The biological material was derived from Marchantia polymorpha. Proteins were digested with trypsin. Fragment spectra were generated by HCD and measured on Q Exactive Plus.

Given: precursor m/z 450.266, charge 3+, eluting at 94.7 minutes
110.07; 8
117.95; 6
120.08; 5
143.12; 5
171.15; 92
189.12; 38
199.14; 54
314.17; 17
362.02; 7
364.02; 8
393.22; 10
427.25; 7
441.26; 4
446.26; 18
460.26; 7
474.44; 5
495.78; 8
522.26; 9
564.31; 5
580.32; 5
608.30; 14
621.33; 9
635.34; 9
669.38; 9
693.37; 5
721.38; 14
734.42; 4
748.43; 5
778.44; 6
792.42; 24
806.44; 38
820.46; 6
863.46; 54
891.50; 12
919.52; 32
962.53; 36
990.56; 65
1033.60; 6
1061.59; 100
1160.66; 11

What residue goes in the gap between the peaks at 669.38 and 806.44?
Gap 137.06: histidine (H), residue mass 137.06.

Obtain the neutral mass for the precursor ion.
Subtract 1.00728 from the m/z and multiply the result by 3: 1347.776 Da.

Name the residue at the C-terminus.
The residue is alanine (A).

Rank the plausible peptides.
VVDLIEHIAAVVA (confident, 99%)

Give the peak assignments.
110.07 (imm H), 171.15 (a2), 189.12 (y2), 199.14 (b2), 314.17 (b3), 393.22 (int(HIAA)), 427.25 (b4), 441.26 (int(VDLI)), 460.26 (b8++), 495.78 (b9++), 669.38 (b6), 778.44 (a7), 806.44 (b7), 919.52 (b8), 990.56 (b9), 1033.60 (a10), 1061.59 (b10), 1160.66 (b11)

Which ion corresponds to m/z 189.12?
The annotation at m/z 189.12 is y2, which stands for the last 2 residues (VA), charge 1+.

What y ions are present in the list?
y2.

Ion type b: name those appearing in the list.
b2, b3, b4, b6, b7, b8, b9, b10 and b11.